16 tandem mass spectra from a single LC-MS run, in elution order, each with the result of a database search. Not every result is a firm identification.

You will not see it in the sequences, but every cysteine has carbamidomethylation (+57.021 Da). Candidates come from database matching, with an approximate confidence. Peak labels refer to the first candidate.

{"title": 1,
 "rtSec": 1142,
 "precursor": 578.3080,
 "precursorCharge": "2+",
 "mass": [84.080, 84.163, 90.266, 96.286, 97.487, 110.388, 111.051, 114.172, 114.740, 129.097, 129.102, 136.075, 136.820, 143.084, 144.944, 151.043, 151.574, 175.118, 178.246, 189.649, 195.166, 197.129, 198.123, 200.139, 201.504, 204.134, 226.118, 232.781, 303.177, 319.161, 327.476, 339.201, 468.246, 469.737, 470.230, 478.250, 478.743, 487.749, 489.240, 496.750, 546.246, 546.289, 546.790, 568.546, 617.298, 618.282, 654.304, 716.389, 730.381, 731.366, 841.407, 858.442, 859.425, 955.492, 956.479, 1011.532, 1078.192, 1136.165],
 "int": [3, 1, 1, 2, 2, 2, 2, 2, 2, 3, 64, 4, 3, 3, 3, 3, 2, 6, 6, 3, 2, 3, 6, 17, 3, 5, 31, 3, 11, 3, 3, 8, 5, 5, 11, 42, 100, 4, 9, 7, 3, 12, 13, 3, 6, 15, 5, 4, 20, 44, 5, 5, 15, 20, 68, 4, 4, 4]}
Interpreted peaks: immonium K-17 at 84.080 | y(1) at 175.118 | int. PQ-28 at 198.123 | b(2) at 200.139 | int. PQ at 226.118 | y(2) at 303.177 | int. PQI at 339.201 | int. PQIE at 468.246 | y(8)-18^2+ at 469.737 | y(8)-17^2+ at 470.230 | y(8)^2+ at 478.743 | y(4) at 489.240 | y(5) at 618.282 | int. PQIEAN[+0.9840] at 654.304 | y(6) at 731.366 | y(7)-18 at 841.407 | y(7) at 859.425 | y(8) at 956.479
Top hit: AKPQIEAN[+0.9840]QR 65% / AKPQIEANQ[+0.9840]R 15%
Observed mass: 1154.601 Da

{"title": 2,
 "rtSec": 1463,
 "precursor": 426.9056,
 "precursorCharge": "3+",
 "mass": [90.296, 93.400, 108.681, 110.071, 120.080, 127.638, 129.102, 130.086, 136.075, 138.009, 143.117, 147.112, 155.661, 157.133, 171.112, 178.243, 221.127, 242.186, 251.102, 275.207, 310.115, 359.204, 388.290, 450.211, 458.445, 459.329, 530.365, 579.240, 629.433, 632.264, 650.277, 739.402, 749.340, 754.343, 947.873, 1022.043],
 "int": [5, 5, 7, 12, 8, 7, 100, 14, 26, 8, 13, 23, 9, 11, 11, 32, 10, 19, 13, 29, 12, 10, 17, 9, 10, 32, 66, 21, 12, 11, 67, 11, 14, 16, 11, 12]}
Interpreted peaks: y(1)-18 at 129.102 | y(1)-17 at 130.086 | immonium Y at 136.075 | int. AV-28 at 143.117 | y(1) at 147.112 | int. AV at 171.112 | int. LK at 242.186 | y(2) at 275.207 | y(3) at 388.290 | y(4) at 459.329 | y(5) at 530.365 | b(5) at 579.240 | y(6) at 629.433 | b(6)-18 at 632.264 | b(6) at 650.277 | b(7) at 749.340
Top hit: KN[+0.9840]YDGAVAALKK 95%
Modifications: deamidation on N2; Bond coverage: 7 of 11; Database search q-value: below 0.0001; Observed mass: 1277.695 Da

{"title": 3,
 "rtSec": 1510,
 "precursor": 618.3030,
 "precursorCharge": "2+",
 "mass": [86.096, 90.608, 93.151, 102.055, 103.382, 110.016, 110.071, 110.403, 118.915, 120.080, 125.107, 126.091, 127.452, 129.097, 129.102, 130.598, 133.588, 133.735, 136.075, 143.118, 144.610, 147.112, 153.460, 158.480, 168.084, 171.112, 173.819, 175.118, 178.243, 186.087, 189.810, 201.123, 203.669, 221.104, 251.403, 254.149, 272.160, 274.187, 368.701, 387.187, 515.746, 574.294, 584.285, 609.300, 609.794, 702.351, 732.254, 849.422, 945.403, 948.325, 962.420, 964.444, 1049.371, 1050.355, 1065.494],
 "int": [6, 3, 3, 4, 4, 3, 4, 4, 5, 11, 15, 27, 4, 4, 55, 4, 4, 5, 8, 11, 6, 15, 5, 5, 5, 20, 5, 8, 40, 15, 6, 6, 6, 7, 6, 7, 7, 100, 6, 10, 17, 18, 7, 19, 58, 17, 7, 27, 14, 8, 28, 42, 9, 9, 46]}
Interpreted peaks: immonium F at 120.080 | a(1) at 143.118 | b(1) at 171.112 | y(1) at 175.118 | int. AN at 186.087 | b(2)-18 at 254.149 | b(2) at 272.160 | y(2) at 274.187 | b(3) at 387.187 | y(5) at 574.294 | p-18^2+ at 609.300 | p-17^2+ at 609.794 | y(6) at 702.351 | y(7) at 849.422 | b(8) at 962.420 | y(8) at 964.444 | y(9) at 1065.494
Top hit: [+42.0106]-KTDFQANDVR 90%
Modifications: acetylation on the N-terminus; Bond coverage: 7 of 9; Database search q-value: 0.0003; Observed mass: 1234.591 Da

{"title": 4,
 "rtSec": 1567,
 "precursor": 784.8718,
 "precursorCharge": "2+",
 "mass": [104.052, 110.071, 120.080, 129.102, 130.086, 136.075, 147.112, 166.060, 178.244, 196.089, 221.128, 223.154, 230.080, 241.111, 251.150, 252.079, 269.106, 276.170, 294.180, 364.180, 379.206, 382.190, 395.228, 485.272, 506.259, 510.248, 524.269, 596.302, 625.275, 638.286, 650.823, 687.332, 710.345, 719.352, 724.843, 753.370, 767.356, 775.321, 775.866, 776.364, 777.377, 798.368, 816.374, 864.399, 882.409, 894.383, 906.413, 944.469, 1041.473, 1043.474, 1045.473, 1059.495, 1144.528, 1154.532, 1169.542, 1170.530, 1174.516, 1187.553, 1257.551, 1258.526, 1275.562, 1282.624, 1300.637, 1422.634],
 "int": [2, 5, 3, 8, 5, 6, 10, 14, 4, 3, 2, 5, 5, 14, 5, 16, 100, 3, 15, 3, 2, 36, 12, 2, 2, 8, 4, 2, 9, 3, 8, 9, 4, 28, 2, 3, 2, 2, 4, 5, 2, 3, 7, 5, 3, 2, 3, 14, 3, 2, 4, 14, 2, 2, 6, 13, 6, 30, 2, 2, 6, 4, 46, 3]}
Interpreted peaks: immonium M at 104.052 | immonium H at 110.071 | immonium F at 120.080 | y(1)-18 at 129.102 | y(1)-17 at 130.086 | immonium Y at 136.075 | y(1) at 147.112 | int. HI-28 at 223.154 | a(2) at 241.111 | int. HI at 251.150 | b(2) at 269.106 | y(2)-18 at 276.170 | y(2) at 294.180 | b(3)-18 at 364.180 | int. HIQ at 379.206 | b(3) at 382.190 | y(3) at 395.228 | int. IQDK at 485.272 | y(4)-18 at 506.259 | b(4) at 510.248 | y(4) at 524.269 | b(5) at 625.275 | b(10)^2+ at 638.286 | y(10)^2+ at 650.823 | y(5) at 687.332 | y(11)-18^2+ at 710.345 | y(11)^2+ at 719.352 | b(6) at 753.370 | p-18^2+ at 775.866 | p-17^2+ at 776.364 | y(6)-18 at 798.368 | y(6) at 816.374 | b(7)-18 at 864.399 | b(7) at 882.409 | y(7) at 944.469 | b(8) at 1045.473 | y(8) at 1059.495 | y(9)-18 at 1169.542 | y(9)-17 at 1170.530 | b(9) at 1174.516 | y(9) at 1187.553 | b(10)-18 at 1257.551 | b(10)-17 at 1258.526 | b(10) at 1275.562 | y(10)-18 at 1282.624 | y(10) at 1300.637 | b(11) at 1422.634
Top hit: MHIQDKEYETFK 99%
Modifications: none; Bond coverage: 11 of 11; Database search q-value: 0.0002; Observed mass: 1567.729 Da

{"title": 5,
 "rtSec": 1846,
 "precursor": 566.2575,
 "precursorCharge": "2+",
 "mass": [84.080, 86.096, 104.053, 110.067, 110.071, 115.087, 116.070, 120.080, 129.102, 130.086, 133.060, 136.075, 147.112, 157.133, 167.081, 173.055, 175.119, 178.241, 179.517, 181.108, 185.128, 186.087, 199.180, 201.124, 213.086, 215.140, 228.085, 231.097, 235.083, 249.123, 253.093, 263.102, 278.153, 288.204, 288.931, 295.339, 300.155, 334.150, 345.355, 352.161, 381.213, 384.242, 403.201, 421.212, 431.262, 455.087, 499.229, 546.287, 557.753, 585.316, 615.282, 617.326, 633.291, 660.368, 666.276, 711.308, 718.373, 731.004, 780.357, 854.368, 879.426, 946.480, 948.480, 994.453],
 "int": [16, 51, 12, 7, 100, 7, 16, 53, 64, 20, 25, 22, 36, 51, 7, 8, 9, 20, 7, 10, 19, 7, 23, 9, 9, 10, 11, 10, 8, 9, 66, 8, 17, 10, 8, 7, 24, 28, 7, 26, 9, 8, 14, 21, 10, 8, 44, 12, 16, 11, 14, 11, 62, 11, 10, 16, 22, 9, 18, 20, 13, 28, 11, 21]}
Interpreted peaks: immonium K-17 at 84.080 | immonium M at 104.053 | immonium H at 110.071 | immonium F at 120.080 | y(1)-18 at 129.102 | y(1)-17 at 130.086 | y(1) at 147.112 | int. PD at 213.086 | b(2)-18 at 235.083 | b(2) at 253.093 | y(2) at 278.153 | b(3)-18 at 334.150 | b(3) at 352.161 | y(3)-18 at 403.201 | y(3) at 421.212 | b(4) at 499.229 | y(5)-18 at 615.282 | y(5) at 633.291 | b(6) at 711.308 | y(6) at 780.357 | b(7) at 854.368 | y(7) at 879.426 | y(8) at 994.453
Top hit: HDVFPDE[+14.0157]MK 90%
Modifications: methylation on E7; Bond coverage: 7 of 8; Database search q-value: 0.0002; Observed mass: 1130.500 Da

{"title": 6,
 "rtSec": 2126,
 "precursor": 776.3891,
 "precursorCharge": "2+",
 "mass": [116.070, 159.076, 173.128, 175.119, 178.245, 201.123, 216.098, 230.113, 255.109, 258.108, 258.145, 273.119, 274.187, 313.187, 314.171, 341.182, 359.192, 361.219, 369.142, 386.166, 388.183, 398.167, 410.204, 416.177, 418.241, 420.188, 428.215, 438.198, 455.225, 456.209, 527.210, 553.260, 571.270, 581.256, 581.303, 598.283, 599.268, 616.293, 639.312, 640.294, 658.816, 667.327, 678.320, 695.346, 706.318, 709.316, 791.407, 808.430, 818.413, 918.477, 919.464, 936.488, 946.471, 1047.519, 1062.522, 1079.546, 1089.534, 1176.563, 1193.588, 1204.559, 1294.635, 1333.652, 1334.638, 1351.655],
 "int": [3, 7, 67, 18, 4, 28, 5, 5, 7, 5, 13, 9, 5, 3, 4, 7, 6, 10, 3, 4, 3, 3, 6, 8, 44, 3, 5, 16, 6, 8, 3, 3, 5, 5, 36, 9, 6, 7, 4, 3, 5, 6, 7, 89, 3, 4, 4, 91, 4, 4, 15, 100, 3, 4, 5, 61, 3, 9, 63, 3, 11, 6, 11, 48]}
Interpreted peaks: int. GT at 159.076 | a(2) at 173.128 | y(1) at 175.119 | b(2) at 201.123 | int. TN at 216.098 | int. NE[+14.0157]-28 at 230.113 | int. GTN-18 at 255.109 | int. NE[+14.0157] at 258.108 | b(3) at 258.145 | int. GTN at 273.119 | y(2) at 274.187 | b(4)-18 at 341.182 | b(4) at 359.192 | y(3) at 361.219 | int. NE[+14.0157]Q at 386.166 | int. GTNE[+14.0157] at 416.177 | y(4) at 418.241 | b(5)-18 at 455.225 | b(5)-17 at 456.209 | y(5) at 581.303 | b(6)-18 at 598.283 | b(6)-17 at 599.268 | b(6) at 616.293 | y(11)-17^2+ at 639.312 | y(12)-18^2+ at 667.327 | y(6)-17 at 678.320 | y(6) at 695.346 | y(7)-17 at 791.407 | y(7) at 808.430 | y(8)-18 at 918.477 | y(8)-17 at 919.464 | y(8) at 936.488 | y(9)-17 at 1062.522 | y(9) at 1079.546 | y(10)-17 at 1176.563 | y(10) at 1193.588 | y(11) at 1294.635 | y(12)-18 at 1333.652 | y(12)-17 at 1334.638 | y(12) at 1351.655
Top hit: SLGTNE[+14.0157]QLNYGSVR 90%
Modifications: methylation on E6; Bond coverage: 12 of 13; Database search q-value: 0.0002; Observed mass: 1550.764 Da

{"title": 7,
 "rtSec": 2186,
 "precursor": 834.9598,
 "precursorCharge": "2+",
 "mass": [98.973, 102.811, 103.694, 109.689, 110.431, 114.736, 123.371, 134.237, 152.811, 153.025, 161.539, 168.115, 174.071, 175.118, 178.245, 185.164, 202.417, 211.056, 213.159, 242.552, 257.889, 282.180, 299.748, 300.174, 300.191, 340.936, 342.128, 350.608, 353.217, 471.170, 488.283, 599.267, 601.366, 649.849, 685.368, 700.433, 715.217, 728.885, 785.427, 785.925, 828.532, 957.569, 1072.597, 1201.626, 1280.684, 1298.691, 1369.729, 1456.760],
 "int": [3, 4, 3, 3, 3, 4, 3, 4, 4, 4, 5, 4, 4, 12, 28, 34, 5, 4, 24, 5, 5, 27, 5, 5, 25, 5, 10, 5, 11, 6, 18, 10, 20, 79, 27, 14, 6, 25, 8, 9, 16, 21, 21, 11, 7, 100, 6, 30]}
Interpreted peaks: y(1) at 175.118 | a(2) at 185.164 | b(2) at 213.159 | b(3)-18 at 282.180 | b(3) at 300.191 | int. PED at 342.128 | b(4)-18 at 353.217 | int. PEDE at 471.170 | y(4) at 488.283 | int. PEDEK at 599.267 | y(5) at 601.366 | y(11)^2+ at 649.849 | y(12)^2+ at 685.368 | y(6) at 700.433 | y(13)^2+ at 728.885 | y(14)^2+ at 785.427 | y(14)^2+ isotope at 785.925 | y(7) at 828.532 | y(8) at 957.569 | y(9) at 1072.597 | y(11)-18 at 1280.684 | y(11) at 1298.691 | y(12) at 1369.729 | y(13) at 1456.760
Top hit: VLSAPEDEKVIAE[+14.0157]VR 85%
Modifications: methylation on E13; Bond coverage: 11 of 14; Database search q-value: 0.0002; Observed mass: 1667.905 Da

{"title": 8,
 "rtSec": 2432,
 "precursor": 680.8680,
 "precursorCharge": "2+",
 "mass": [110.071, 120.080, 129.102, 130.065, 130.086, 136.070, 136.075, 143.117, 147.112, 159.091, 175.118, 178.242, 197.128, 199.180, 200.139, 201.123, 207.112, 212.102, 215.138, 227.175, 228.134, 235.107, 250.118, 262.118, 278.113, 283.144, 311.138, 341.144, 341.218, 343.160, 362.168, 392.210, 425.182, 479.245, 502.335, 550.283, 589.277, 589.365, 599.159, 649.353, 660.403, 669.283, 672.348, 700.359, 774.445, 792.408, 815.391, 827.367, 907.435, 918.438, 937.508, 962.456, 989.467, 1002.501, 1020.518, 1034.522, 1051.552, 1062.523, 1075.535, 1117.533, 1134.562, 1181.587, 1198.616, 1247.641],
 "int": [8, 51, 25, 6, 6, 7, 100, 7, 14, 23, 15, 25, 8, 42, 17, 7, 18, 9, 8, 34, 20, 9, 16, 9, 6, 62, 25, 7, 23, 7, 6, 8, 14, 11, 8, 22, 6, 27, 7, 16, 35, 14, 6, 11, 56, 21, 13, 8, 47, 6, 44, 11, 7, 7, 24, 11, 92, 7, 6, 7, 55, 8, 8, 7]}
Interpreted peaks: y(1)-18 at 129.102 | y(1)-17 at 130.086 | y(1) at 147.112 | a(2) at 199.180 | b(2) at 227.175 | b(3) at 341.218 | int. NLD at 343.160 | y(4) at 392.210 | y(5) at 479.245 | y(6) at 550.283 | y(7) at 649.353 | p-17^2+ at 672.348 | y(8) at 792.408 | y(9) at 907.435 | y(10)-18 at 1002.501 | y(10) at 1020.518 | y(11)-17 at 1117.533 | y(11) at 1134.562 | y(12) at 1247.641
Top hit: ILNLDE[+14.0157]VASTGSK 90%
Modifications: methylation on E6; Bond coverage: 10 of 12; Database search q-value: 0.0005; Observed mass: 1359.721 Da

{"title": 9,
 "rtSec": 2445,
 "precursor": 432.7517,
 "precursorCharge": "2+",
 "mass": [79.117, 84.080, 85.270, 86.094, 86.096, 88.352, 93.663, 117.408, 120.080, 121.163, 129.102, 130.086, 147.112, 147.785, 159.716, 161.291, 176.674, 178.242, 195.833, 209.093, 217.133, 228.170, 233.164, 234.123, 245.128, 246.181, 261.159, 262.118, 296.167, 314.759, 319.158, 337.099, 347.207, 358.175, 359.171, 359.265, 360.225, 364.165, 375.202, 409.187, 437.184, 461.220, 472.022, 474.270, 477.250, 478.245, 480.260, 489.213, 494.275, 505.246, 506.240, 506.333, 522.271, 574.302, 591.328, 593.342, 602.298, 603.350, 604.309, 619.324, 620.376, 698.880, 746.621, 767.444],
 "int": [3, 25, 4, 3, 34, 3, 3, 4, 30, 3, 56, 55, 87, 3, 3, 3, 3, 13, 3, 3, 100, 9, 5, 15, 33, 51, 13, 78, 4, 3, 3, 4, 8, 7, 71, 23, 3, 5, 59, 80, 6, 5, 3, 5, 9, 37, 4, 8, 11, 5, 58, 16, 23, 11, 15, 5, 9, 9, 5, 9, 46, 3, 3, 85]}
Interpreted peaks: immonium K-17 at 84.080 | immonium L/I at 86.096 | immonium F at 120.080 | y(1)-18 at 129.102 | y(1)-17 at 130.086 | y(1) at 147.112 | a(2) at 217.133 | y(2)-18 at 228.170 | int. FL-28 at 233.164 | int. FN-28 at 234.123 | b(2) at 245.128 | y(2) at 246.181 | int. FL at 261.159 | int. FN at 262.118 | b(3) at 359.171 | y(3) at 359.265 | int. FLV at 360.225 | int. NFL at 375.202 | int. FNF at 409.187 | int. NFLV at 474.270 | a(4) at 478.245 | b(4)-17 at 489.213 | b(4) at 506.240 | y(4) at 506.333 | int. FNFL at 522.271 | a(5) at 591.328 | b(5)-17 at 602.298 | y(5)-17 at 603.350 | b(5) at 619.324 | y(5) at 620.376 | y(6) at 767.444
Top hit: PFNFLVK 99%
Modifications: none; Bond coverage: 6 of 6; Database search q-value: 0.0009; Observed mass: 863.489 Da

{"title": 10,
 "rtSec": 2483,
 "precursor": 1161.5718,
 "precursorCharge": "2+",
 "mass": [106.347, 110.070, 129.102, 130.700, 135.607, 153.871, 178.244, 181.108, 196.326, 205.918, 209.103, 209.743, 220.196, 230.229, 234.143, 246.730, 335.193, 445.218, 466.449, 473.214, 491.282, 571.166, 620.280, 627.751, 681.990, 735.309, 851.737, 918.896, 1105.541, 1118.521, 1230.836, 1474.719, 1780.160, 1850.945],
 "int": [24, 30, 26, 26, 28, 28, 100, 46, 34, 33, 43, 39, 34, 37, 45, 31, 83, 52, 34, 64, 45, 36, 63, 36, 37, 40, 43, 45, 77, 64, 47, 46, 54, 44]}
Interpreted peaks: immonium H at 110.070 | y(1)-18 at 129.102 | y(2) at 234.143 | y(3) at 335.193 | a(4) at 445.218 | b(4) at 473.214 | y(5) at 491.282 | b(5) at 620.280 | b(6) at 735.309 | y(11) at 1105.541 | b(10) at 1118.521 | b(14) at 1474.719
Top hit: TYAHFN[+0.9840]GVNLVSVANENGVTSK 90%
Modifications: deamidation on N6; Bond coverage: 9 of 21; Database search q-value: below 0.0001; Observed mass: 2321.129 Da

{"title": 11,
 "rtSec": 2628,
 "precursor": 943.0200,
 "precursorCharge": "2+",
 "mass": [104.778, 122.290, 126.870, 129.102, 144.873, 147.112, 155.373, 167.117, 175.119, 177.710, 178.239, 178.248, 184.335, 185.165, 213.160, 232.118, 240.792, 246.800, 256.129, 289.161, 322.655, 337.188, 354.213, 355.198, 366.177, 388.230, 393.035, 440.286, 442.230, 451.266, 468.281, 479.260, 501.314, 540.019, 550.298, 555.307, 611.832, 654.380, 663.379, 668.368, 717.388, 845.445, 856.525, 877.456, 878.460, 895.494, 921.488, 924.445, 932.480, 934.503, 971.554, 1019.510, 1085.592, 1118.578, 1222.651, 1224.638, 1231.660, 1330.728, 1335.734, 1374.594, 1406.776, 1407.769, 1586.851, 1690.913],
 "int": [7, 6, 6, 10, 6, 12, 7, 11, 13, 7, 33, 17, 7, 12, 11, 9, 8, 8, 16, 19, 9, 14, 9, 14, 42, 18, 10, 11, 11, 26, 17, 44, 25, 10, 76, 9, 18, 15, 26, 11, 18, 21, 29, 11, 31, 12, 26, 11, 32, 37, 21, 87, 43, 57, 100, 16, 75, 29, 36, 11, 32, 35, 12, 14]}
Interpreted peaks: y(1) at 175.119 | a(2) at 185.165 | b(2) at 213.160 | int. PGT at 256.129 | int. PGTV at 355.198 | y(3) at 388.230 | int. PGTVI at 468.281 | b(6) at 555.307 | b(7) at 654.380 | y(6) at 717.388 | y(8) at 845.445 | y(9) at 932.480 | p-17^2+ at 934.503 | y(10) at 1019.510 | y(11) at 1118.578 | y(12) at 1231.660 | y(13) at 1330.728
Top hit: IVSPGTVIVSSGAE[+14.0157]VSNVR 85%
Modifications: methylation on E14; Bond coverage: 10 of 18; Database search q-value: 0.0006; Observed mass: 1884.025 Da

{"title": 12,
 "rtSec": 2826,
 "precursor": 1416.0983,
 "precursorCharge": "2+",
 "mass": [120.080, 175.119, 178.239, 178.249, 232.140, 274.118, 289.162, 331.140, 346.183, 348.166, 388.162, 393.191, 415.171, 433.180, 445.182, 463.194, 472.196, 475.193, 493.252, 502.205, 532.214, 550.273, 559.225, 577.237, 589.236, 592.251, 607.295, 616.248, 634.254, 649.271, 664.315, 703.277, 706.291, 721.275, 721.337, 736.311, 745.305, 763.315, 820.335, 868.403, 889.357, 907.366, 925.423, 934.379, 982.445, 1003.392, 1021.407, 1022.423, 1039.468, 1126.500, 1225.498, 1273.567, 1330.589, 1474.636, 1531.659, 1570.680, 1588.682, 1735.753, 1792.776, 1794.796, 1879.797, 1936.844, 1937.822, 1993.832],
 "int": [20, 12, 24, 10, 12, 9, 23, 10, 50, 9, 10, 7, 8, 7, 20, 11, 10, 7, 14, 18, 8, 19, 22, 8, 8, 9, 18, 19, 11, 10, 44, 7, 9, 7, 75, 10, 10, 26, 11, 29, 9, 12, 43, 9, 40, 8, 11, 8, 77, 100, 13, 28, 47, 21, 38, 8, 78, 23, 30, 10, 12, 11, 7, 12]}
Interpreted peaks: immonium F at 120.080 | y(1) at 175.119 | y(2) at 232.140 | b(2) at 274.118 | b(3) at 331.140 | b(4) at 388.162 | b(7) at 721.275 | y(13)-18 at 1570.680 | y(13) at 1588.682
Top hit: LCGGDMSFTSAICYDFEVWSAAQGR at M+3 40%
Observed mass: 2830.182 Da (M+3 peak)

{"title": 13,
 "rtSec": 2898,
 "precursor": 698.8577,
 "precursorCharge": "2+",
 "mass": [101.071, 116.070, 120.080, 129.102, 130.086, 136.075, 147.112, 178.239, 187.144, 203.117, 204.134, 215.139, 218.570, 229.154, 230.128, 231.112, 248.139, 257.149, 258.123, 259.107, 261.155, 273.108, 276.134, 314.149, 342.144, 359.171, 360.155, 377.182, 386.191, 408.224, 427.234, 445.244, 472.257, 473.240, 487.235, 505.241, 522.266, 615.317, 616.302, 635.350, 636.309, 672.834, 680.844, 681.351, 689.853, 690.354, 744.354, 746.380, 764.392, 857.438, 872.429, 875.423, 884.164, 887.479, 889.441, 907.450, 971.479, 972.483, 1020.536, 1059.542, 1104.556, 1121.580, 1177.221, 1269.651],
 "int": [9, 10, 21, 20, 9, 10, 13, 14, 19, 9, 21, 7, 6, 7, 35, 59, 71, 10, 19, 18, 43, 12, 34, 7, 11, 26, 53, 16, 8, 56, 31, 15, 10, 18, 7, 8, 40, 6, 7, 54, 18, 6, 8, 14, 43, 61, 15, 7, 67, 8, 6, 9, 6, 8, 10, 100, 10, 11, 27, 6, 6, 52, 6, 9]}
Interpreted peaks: a(1) at 101.071 | immonium F at 120.080 | y(1)-18 at 129.102 | y(1)-17 at 130.086 | y(1) at 147.112 | int. TL-28 at 187.144 | y(2) at 204.134 | int. TL at 215.139 | int. LE[+14.0157]-28 at 229.154 | a(2) at 248.139 | int. LE[+14.0157] at 257.149 | b(2)-18 at 258.123 | b(2)-17 at 259.107 | y(3) at 261.155 | int. E[+14.0157]E at 273.108 | b(2) at 276.134 | b(3)-18 at 359.171 | b(3)-17 at 360.155 | b(3) at 377.182 | int. LE[+14.0157]E at 386.191 | y(4) at 408.224 | b(4)-18 at 472.257 | b(4)-17 at 473.240 | y(5)-17 at 505.241 | y(5) at 522.266 | b(5)-18 at 615.317 | b(5)-17 at 616.302 | y(6) at 635.350 | p-18^2+ at 689.853 | p-18^2+ isotope at 690.354 | b(6)-18 at 744.354 | y(7)-18 at 746.380 | y(7) at 764.392 | b(7)-18 at 857.438 | y(8)-18 at 889.441 | y(8) at 907.450 | b(8)-18 at 971.479 | b(8)-18 isotope at 972.483 | y(9) at 1020.536 | y(10)-17 at 1104.556 | y(10) at 1121.580
Top hit: QFTLE[+14.0157]ELNFGGK 90%
Modifications: methylation on E5; Bond coverage: 10 of 11; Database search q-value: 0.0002; Observed mass: 1395.701 Da

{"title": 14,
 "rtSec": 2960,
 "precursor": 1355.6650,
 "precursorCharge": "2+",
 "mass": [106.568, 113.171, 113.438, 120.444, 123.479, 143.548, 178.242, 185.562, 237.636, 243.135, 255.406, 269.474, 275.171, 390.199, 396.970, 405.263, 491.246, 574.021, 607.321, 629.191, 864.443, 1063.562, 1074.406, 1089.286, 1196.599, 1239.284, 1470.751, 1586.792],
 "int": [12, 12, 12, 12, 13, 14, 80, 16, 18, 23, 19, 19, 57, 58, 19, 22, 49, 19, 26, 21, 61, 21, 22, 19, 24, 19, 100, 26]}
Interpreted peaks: b(2) at 243.135 | y(3) at 275.171 | y(4) at 390.199 | y(5) at 491.246 | int. PLTHSA at 607.321 | y(8) at 864.443 | y(14) at 1470.751
Top hit: IESNEYYLIDPLTHSAPYLTN[+0.9840]GAK 85%
Modifications: deamidation on N21; Bond coverage: 6 of 23; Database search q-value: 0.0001; Observed mass: 2709.315 Da

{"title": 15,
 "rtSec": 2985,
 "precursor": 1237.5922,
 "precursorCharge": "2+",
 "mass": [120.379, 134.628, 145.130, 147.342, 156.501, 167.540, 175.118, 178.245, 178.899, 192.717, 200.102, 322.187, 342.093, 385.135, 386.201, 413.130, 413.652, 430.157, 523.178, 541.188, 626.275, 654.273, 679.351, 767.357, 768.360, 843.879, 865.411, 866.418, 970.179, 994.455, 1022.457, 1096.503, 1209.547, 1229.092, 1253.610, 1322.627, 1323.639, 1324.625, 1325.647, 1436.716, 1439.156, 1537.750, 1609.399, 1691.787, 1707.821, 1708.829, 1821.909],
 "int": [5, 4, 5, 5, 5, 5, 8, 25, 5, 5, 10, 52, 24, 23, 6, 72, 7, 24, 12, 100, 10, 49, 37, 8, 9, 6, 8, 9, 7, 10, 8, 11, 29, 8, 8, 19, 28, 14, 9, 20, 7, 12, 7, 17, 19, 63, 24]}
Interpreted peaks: y(1) at 175.118 | int. AQ at 200.102 | y(2) at 322.187 | b(3) at 342.093 | a(4) at 385.135 | int. IGNT at 386.201 | b(4) at 413.130 | int. DDAQ at 430.157 | b(5)-18 at 523.178 | b(5) at 541.188 | a(6) at 626.275 | b(6) at 654.273 | y(5) at 679.351 | b(7) at 767.357 | y(7) at 865.411 | y(8) at 994.455 | y(10) at 1209.547 | p-17^2+ at 1229.092 | y(11) at 1322.627 | y(11) isotope at 1323.639 | y(15) at 1707.821
Top hit: [-18.0106]-EDDAQIIGNTIINTEADKNDFR 75%
Observed mass: 2473.170 Da

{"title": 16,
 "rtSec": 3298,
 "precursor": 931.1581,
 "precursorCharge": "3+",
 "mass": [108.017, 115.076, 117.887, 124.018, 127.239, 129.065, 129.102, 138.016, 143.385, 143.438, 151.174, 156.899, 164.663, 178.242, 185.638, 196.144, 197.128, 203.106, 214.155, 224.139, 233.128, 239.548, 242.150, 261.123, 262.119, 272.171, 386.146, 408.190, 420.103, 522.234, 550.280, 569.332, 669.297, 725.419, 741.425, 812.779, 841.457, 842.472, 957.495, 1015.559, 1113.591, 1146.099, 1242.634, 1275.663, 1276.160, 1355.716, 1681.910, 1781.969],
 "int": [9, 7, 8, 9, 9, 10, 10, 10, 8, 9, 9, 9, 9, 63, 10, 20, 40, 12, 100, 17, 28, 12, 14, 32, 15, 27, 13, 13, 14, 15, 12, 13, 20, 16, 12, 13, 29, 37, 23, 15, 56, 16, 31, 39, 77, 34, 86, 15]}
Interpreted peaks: no assignments
Top hit: unknown
Observed mass: 2790.452 Da

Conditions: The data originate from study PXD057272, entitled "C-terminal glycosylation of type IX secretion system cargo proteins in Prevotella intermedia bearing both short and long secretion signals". The sample is from Prevotella intermedia ATCC 25611 = DSM 20706. Experimental condition: strain: ATCC 25611; medium: brain-heart infusion and tryptic soy broth with hemin, vitamin K and cysteine; time: 24 h growth. The digesting enzyme was trypsin. The instrument was Orbitrap Fusion Lumos, and the fragmentation method was HCD.